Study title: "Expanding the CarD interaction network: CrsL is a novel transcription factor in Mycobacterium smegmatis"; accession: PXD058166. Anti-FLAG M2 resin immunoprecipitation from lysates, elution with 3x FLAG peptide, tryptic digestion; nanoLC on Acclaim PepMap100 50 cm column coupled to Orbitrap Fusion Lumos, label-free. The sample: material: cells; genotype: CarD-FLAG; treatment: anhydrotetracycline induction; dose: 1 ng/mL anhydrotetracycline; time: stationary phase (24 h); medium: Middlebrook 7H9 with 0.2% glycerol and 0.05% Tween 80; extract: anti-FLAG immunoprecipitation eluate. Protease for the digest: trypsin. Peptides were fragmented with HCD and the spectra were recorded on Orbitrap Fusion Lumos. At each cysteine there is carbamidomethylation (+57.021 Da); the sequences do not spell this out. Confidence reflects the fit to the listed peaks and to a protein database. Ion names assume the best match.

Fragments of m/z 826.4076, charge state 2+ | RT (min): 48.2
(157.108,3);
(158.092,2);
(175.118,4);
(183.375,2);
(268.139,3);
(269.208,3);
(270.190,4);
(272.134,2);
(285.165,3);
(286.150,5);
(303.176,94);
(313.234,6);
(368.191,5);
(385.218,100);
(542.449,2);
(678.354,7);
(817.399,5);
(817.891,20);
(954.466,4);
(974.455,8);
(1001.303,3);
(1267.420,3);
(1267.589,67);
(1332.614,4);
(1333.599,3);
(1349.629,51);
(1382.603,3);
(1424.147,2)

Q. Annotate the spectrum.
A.
175.118 y1
303.176 y2
678.354 y5
954.466 y7
1267.589 y10
270.190 b2
385.218 b3
974.455 b8
1349.629 b11
157.108 y1-18
158.092 y1-17
285.165 y2-18
286.150 y2-17
368.191 b3-17
1332.614 b11-17
817.399 p-18^2
817.891 p-17^2

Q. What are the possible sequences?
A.
#1 RLDPSEFEFLDQR [99%]

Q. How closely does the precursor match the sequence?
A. The deviation from the calculated m/z of 826.4074 is +0.3 ppm.

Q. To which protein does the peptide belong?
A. Monooxygenase (MSMEG_1030, A0QR91), residues 482 to 494 (shared; other genes: 1).